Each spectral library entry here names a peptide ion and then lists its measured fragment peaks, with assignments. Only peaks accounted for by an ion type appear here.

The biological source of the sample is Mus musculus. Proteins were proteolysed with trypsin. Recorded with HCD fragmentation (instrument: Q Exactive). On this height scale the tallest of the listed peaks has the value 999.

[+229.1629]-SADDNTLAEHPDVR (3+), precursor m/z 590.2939
102.055 73 immonium E
110.072 332 immonium H
158.092 73 y1-NH3
175.119 275 y1
213.087 71 PD internal
230.170 147 whole tag
257.161 76 y2-NH3
274.187 999 y2
388.240 59 b2
486.267 111 y4
503.266 192 b3
618.293 327 b4
623.326 107 y5
732.337 185 b5
805.390 56 y7-H2O
815.374 103 b6-H2O
823.405 97 y7
833.381 138 b6
Estimated confidence: almost certain

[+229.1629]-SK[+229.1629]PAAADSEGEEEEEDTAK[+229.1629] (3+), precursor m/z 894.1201
230.170 848 whole tag
376.276 553 y1
447.313 256 y2
457.296 94 b5²⁺
548.361 747 y3
550.329 999 b7²⁺
593.846 106 b8²⁺
646.461 82 a2
658.367 235 b9²⁺
663.386 368 y4
674.465 167 b2
686.877 292 b10²⁺
751.395 344 b11²⁺
792.425 209 y5
815.921 86 b12²⁺
921.473 239 y6
1099.650 193 b7
Estimated confidence: almost certain

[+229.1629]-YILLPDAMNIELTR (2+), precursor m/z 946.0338
136.076 71 immonium Y
158.093 50 y1-NH3
175.119 181 y1
213.087 80 PD internal
230.171 999 whole tag
276.167 35 y2
284.125 66 PDA internal
365.239 322 a1
389.252 109 y3
393.234 838 b1
478.324 176 a2
506.319 740 b2
529.209 44 PDAMN internal
591.408 70 a3
619.403 716 b3
642.295 37 PDAMNI internal
732.487 292 b4
1159.581 253 y10
1272.667 58 y11
1273.667 67 y11 isotope
1385.749 79 y12
1498.833 48 y13
Estimated confidence: almost certain

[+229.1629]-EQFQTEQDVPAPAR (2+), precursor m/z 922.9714
112.087 36 immonium R-NH3
120.081 42 immonium F
141.102 92 PA-CO internal
169.097 142 PA internal
175.119 254 y1
230.170 452 whole tag
326.182 280 y3-NH3
331.218 202 a1
343.209 121 y3
359.213 329 b1
459.276 79 a2
487.272 281 b2
494.273 81 y5-NH3
511.299 286 y5
593.338 57 y6-NH3
606.345 109 a3
610.367 999 y6
634.340 155 b3
762.398 162 b4
853.452 49 y8
863.445 61 b5
914.465 41 p-NH3²⁺
964.495 36 a6
992.488 71 b6
1083.547 41 y10
1120.543 37 b7
1218.553 38 b8-NH3
1235.574 212 b8
1334.641 40 b9
1335.644 41 b9 isotope
1358.675 46 y12
Estimated confidence: almost certain

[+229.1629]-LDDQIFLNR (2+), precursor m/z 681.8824
112.087 106 immonium R-NH3
120.081 596 immonium F
158.092 149 y1-NH3
175.119 652 y1
230.170 999 whole tag
233.165 136 IF-CO internal
244.093 71 DQ internal
261.160 75 IF internal
272.135 267 y2-NH3
289.162 70 y2
315.260 190 a1
343.254 243 b1
359.120 87 DDQ internal
385.219 94 y3-NH3
402.246 77 y3
458.281 456 b2
532.287 81 y4-NH3
549.314 119 y4
573.308 903 b3
673.372 153 p-NH3²⁺
701.367 779 b4
773.432 139 y6-NH3
786.456 144 a5
790.457 521 y6
814.451 500 b5
905.484 286 y7
961.519 271 b6
1020.511 142 y8
Estimated confidence: almost certain